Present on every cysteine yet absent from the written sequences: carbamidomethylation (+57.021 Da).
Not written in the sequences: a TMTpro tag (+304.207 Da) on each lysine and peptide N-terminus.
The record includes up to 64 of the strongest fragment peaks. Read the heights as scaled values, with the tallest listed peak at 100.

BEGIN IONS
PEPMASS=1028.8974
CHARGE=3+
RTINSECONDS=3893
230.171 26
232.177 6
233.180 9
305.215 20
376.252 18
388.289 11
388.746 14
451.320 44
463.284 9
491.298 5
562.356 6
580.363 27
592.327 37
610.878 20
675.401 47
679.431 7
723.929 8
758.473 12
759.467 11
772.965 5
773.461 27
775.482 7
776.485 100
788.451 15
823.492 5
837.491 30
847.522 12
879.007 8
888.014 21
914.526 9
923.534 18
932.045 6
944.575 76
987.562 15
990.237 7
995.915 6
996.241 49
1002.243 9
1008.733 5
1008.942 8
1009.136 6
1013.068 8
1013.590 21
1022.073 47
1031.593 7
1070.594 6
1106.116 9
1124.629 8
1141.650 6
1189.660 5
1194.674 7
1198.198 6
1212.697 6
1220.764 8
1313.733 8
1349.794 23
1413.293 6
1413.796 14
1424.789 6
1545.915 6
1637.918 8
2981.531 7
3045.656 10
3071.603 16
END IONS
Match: ASEPVKEPVQTAQS[+79.9663]PAPVEK
ID confidence: very high, 99%
PTMs: phosphorylation on S14; Formula: C115[13C]21H226N27[15N]6O44P; Calculated mass: 3083.6726 Da; Backbone bonds with an ion: 18 of 19; Observed mass: 3083.670 Da; Order taken from the database: P4-V5
Peak annotations: 776.485: y4, 944.575: y6, 996.241: precursor-98^3, 1022.073: b14-98^2, 675.401: b7^2, 451.320: y1, 592.327: b3, 837.491: b10^2, 580.363: y2, 773.461: b9^2, 1349.794: b7, 1013.590: y7-98, 888.014: b11^2, 305.215: tag ion, 610.878: b6^2, 376.252: b1, 923.534: b12^2, 788.451: b5, 987.562: b13^2, 388.746: y4^2, 847.522: y5, 758.473: y4-18, 914.526: b12-18^2, 463.284: b2, 1106.116: b16-98^2, 879.007: b11-18^2, 723.929: b8^2, 1637.918: y13-98, 1313.733: y10-98, 679.431: y3, 1141.650: y8-98, 1198.198: y17-98^2, 1545.915: b9, 562.356: y2-18, 1070.594: b15-98^2, 1212.697: y9-98, 1189.660: y16-18^2

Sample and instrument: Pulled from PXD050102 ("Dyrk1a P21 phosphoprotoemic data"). Species of origin: Mus musculus. Conditions of this sample: material: whole brain; time: postnatal day 21; extract: phosphopeptide immunoaffinity enrichment. Protein digestion was performed with trypsin. Fragmentation by HCD; spectra measured on Orbitrap Fusion.